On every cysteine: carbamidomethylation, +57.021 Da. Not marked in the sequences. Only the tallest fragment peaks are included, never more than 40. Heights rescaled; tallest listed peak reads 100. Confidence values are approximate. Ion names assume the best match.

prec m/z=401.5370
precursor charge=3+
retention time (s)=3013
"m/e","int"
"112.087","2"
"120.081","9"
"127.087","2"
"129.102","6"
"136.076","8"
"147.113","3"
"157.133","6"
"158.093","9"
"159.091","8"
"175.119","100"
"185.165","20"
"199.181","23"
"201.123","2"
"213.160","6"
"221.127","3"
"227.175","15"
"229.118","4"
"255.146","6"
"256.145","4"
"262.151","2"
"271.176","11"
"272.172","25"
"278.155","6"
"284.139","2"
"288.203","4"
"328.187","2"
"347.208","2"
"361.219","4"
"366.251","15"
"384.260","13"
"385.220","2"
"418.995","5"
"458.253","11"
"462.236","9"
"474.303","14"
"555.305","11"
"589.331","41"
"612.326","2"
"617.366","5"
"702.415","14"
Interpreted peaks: y1 +R 175.119 | y2 +P 272.172 | y3 +W 458.253 | y4 +P 555.305 | y4++ 278.155 | y5 +G 612.326 | b3 +KAF 347.208 | b4 +D 462.236 | y1-NH3 158.093 | y2-NH3 255.146 | internal PW-CO 256.145 | internal PW 284.139 | imm(R-NH3) 112.087 | imm(F) 120.081 | imm(W) 159.091
Match: KAFDEGPWPR
Probability: 99%
Modified residues: none | Matched intensity: 47% | Bonds covered: 7 of 9 | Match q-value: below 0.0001 | Protein's organism: Solanum lycopersicum | Order not fixed by the main ion series: K1-F3

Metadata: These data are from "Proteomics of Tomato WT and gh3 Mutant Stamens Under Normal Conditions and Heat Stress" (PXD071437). Sample: Solanum lycopersicum. The sample: strain: Micro-Tom; material: stamens from 10 mm floral buds. Protease for the digest: trypsin. Acquisition was done on Q Exactive.